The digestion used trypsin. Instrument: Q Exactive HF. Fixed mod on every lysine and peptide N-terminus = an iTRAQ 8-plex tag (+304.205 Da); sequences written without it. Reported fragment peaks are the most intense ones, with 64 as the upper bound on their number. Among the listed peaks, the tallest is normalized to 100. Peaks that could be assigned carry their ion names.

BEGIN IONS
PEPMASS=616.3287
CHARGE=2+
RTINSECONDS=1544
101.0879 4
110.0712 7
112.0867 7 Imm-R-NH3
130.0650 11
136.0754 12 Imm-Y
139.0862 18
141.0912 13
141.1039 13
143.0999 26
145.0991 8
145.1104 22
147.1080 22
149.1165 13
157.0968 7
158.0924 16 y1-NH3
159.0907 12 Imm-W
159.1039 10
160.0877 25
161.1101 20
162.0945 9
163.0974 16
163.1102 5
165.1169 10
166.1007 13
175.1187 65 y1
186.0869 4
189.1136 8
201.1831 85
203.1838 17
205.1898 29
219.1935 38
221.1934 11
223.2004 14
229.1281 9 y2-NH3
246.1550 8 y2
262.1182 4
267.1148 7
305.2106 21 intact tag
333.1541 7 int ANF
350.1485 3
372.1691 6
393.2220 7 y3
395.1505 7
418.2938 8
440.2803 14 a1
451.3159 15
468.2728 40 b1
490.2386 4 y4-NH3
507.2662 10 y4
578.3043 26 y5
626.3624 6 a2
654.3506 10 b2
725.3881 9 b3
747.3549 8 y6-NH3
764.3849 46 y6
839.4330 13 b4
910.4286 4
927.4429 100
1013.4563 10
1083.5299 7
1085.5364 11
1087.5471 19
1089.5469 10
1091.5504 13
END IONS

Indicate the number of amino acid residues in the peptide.
The peptide has 7 residues.

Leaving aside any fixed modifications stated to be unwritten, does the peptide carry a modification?
No, none.

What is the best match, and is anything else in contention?
YWANFAR
Estimated probability: 99%
Alternatives: none

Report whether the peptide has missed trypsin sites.
None were missed.

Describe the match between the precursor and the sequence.
The computed m/z is 616.3299; the error is therefore -1.9 ppm.

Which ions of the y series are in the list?
y1, y2, y3, y4, y5 and y6.

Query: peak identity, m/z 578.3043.
That's y5 at m/z 578.3043, in other words the last 5 residues (ANFAR), charge 1+.